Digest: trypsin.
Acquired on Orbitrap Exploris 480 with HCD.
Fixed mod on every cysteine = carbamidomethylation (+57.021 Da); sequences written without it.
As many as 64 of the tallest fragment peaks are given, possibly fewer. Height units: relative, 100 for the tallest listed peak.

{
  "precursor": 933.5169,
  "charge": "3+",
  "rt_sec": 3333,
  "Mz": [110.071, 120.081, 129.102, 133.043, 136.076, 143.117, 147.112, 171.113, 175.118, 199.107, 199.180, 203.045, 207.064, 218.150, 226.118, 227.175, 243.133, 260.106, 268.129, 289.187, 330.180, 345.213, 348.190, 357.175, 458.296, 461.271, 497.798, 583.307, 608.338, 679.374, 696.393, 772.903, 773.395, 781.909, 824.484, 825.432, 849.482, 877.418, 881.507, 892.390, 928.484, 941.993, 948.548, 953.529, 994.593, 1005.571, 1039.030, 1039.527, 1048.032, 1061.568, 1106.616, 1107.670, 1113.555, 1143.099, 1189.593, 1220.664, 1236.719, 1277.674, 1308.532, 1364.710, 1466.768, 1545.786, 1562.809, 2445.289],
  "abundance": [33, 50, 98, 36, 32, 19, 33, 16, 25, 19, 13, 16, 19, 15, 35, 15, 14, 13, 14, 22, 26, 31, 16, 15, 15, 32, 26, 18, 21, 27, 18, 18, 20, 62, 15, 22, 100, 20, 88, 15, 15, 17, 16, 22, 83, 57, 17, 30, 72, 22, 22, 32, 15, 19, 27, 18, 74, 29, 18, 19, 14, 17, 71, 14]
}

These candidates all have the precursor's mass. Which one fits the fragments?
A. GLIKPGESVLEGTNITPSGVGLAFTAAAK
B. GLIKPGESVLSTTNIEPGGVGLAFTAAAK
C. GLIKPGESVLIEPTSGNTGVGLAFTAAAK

The peptide is GLIKPGESVLIEPTSGNTGVGLAFTAAAK (C). Count of matched b and y ions: 13 for A, 13 for B and 21 for C.

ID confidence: secure
Annotation: imm(F) 120.081 | y1-18 129.102 | a2 143.117 | y1 147.112 | b2 171.113 | internal PT 199.107 | internal LI-28 199.180 | y2 218.150 | internal LI 227.175 | internal IE 243.133 | y3 289.187 | y5 461.271 | b10^2+ 497.798 | internal PGESVL 583.307 | y6 608.338 | y7 679.374 | y17-18^2+ 772.903 | y17-17^2+ 773.395 | y17^2+ 781.909 | y9 849.482 | b9 881.507 | y10 948.548 | b10 994.593 | y11 1005.571 | y12 1106.616 | b11 1107.670 | y13 1220.664 | b12 1236.719 | y14 1277.674 | y15 1364.710 | y17-17 1545.786 | y17 1562.809